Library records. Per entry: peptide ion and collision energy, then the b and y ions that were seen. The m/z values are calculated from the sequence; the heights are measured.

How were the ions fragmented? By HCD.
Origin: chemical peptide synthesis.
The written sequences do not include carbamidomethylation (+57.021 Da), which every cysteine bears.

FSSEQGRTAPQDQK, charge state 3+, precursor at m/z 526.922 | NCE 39
147.113 66 [y1]
235.108 49 [b2]
275.171 87 [y2]
390.198 45 [y3]
447.209 3 [b8++]
500.762 11 [y9++]
518.257 11 [y4]
564.791 36 [y10++]
615.310 80 [y5]
629.313 19 [y11++]
672.829 79 [y12++]
686.347 15 [y6]
716.345 100 [y13++]
787.394 6 [y7]
964.448 6 [b9]
1000.517 15 [y9]
1128.576 9 [y10]

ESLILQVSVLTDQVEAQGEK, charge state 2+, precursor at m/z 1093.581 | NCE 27
330.166 30 [b3]
333.177 14 [y3]
443.250 23 [b4]
532.273 12 [y5]
661.315 13 [y6]
760.384 13 [y7]
783.461 16 [b7]
1104.517 27 [y10]
1217.601 68 [y11]
1403.701 100 [y13]
1502.770 42 [y14]
1630.828 23 [y15]
1743.912 22 [y16]

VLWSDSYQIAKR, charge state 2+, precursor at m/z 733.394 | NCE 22
175.119 6 [y1]
213.160 9 [b2]
303.214 3 [y2]
374.251 7 [y3]
399.239 6 [b3]
486.271 2 [b4]
487.335 2 [y4]
534.278 5 [y9++]
601.298 6 [b5]
615.394 5 [y5]
627.317 100 [y10++]
683.859 20 [y11++]
778.457 2 [y6]
865.489 12 [y7]
980.516 11 [y8]
1067.548 21 [y9]
1092.536 2 [b9]
1253.627 18 [y10]

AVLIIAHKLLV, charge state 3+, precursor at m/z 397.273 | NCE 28
118.086 22 [y1]
171.113 100 [b2]
231.170 28 [y2]
284.197 11 [b3]
305.208 26 [y5++]
340.726 37 [y6++]
397.268 76 [y7++]
453.810 43 [y8++]
472.349 47 [y4]
510.352 32 [y9++]
609.408 59 [y5]
680.445 68 [y6]
793.529 74 [y7]
906.614 10 [y8]

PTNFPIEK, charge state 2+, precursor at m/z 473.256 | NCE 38
147.113 25 [y1]
199.108 18 [b2]
243.650 1 [y4++]
276.155 37 [y2]
313.151 21 [b3]
389.239 9 [y3]
460.219 27 [b4]
486.292 100 [y4]
557.272 9 [b5]
633.361 18 [y5]
670.356 1 [b6]
747.404 11 [y6]
848.451 22 [y7]

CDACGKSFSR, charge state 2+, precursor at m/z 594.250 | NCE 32
175.119 68 [y1]
262.151 16 [y2]
276.065 71 [b2]
341.188 13 [y6++]
347.102 78 [b3]
409.219 16 [y3]
421.203 25 [y7++]
456.721 84 [y8++]
496.251 59 [y4]
514.235 32 [y9++]
681.368 100 [y6]
841.398 75 [y7]
912.436 69 [y8]
1027.463 15 [y9]

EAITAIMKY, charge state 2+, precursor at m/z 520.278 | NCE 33
182.081 21 [y1]
201.087 61 [b2]
277.654 1 [y4++]
310.176 100 [y2]
313.173 1 [y5++]
314.171 8 [b3]
363.696 6 [y6++]
415.219 4 [b4]
420.238 2 [y7++]
441.217 64 [y3]
486.256 7 [b5]
554.301 42 [y4]
599.340 2 [b6]
625.338 50 [y5]
726.385 67 [y6]
730.380 1 [b7]
839.470 17 [y7]
858.475 1 [b8]
910.507 3 [y8]

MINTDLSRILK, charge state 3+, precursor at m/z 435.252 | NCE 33
147.113 62 [y1]
187.144 11 [y3++]
245.132 22 [b2]
260.197 27 [y2]
365.253 13 [y6++]
373.281 7 [y3]
422.766 9 [y7++]
473.290 30 [y8++]
529.382 8 [y4]
530.311 40 [y9++]
586.854 20 [y10++]
616.414 64 [y5]
729.498 67 [y6]
844.525 100 [y7]
945.573 52 [y8]
1059.616 22 [y9]

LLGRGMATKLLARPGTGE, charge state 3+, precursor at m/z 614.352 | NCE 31
148.060 6 [y1]
205.082 4 [y2]
227.175 6 [b2]
306.130 1 [y3]
400.717 2 [y8++]
400.726 2 [b8++]
440.298 1 [b4]
457.259 2 [y9++]
460.204 11 [y5]
464.773 11 [b9++]
521.306 44 [y10++]
521.315 44 [b10++]
571.830 1 [y11++]
577.858 9 [b11++]
613.376 1 [b12++]
616.305 9 [y6]
628.360 5 [b6]
687.342 50 [y7]
691.427 14 [b13++]
699.397 14 [b7]
768.464 3 [b15++]
800.426 100 [y8]
800.445 100 [b8]
807.941 8 [y16++]
818.988 2 [b16++]
847.498 5 [b17++]
864.483 6 [y17++]
913.510 47 [y9]
928.540 19 [b9]
1041.605 5 [y10]
1041.624 5 [b10]
1142.653 1 [y11]